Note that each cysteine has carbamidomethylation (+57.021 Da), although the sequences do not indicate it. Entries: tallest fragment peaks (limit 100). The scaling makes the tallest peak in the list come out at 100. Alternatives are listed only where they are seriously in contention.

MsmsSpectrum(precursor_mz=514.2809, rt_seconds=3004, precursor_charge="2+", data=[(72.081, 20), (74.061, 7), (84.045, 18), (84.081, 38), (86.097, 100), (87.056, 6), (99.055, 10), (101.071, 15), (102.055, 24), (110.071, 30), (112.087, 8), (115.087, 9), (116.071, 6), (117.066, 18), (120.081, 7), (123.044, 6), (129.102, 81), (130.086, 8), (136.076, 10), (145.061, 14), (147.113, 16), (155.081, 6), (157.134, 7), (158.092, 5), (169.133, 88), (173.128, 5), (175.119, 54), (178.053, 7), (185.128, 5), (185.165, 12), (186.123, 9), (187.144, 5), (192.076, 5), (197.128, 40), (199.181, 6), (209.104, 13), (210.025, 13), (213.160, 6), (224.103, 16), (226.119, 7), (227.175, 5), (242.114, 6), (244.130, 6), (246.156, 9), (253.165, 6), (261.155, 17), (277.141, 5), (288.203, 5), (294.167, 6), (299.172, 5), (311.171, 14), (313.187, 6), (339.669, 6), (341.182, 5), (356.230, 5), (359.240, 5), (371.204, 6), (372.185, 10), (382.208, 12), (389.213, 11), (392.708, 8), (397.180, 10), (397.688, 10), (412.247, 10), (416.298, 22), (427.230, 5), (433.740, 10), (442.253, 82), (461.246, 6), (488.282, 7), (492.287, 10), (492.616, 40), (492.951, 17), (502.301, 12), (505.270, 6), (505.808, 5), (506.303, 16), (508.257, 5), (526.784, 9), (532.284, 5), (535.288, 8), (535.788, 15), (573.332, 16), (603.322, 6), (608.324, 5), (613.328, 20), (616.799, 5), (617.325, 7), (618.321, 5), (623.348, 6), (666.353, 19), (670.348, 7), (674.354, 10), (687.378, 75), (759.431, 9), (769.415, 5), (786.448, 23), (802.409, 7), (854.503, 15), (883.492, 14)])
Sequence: GSPVNALQNK (firm)
Mods: none
Calculated monoisotopic mass: 1026.5458 Da
Share of listed intensity explained: 48%
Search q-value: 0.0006
Precursor neutral mass: 1026.547 Da
Order taken from the database: G1-S2
Fragment ions: 147.113: y1 +K | 261.155: y2 +N | 389.213: y3 +Q | 502.301: y4 +L | 573.332: y5 +A | 687.378: y6 +N | 786.448: y7 +V | 883.492: y8 +P | 442.253: y8^2 | 145.061: b2 +GS | 242.114: b3 +P | 341.182: b4 +V | 129.102: y1-18 | 130.086: y1-17 | 244.130: y2-17 | 371.204: y3-18 | 372.185: y3-17 | 670.348: y6-17 | 769.415: y7-17 | 433.740: y8-17^2 | 224.103: b3-18 | 117.066: a2 | 313.187: a4 | 505.270: precursor-18^2 | 299.172: internal NAL | 311.171: internal PVN | 382.208: internal PVNA | 427.230: internal NALQ | 623.348: internal PVNALQ | 72.081: imm. V | 84.045: imm. Q-17 | 84.081: imm. K-17 | 86.097: imm. L/I | 87.056: imm. N | 101.071: imm. Q

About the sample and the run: Species in the dataset: Homo sapiens and Mus musculus. Digestion: trypsin. Instrument = Q Exactive.